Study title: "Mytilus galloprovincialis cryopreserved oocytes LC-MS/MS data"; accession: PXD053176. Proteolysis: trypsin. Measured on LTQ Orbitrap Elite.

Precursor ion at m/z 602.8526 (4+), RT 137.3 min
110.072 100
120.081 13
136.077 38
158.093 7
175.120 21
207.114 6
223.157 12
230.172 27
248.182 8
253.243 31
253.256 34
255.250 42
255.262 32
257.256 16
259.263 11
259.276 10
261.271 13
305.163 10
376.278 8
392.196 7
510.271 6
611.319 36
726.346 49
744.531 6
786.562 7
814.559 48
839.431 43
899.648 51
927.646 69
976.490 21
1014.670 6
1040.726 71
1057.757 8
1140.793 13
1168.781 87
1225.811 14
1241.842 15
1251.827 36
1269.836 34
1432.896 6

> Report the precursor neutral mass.
That works out to 2407.381 Da: (m/z − 1.00728) × 4.

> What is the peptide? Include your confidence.
[TMT6plex]-LK[TMT6plex]NILQTYHIDTTSFR (99%)

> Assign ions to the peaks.
110.07 = H immonium; 120.08 = F immonium; 136.08 = Y immonium; 158.09 = y1-NH3; 175.12 = y1; 230.17 = tag ion; 305.16 = y2-NH3; 392.20 = y3-NH3; 510.27 = y4; 611.32 = y5; 726.35 = y6; 786.56 = a3; 814.56 = b3; 839.43 = y7; 899.65 = a4; 927.65 = b4; 976.49 = y8; 1040.73 = b5; 1140.79 = a6; 1168.78 = b6; 1241.84 = a7; 1251.83 = b7-H2O; 1269.84 = b7; 1432.90 = b8

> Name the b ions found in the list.
b3, b4, b5, b6, b7 and b8.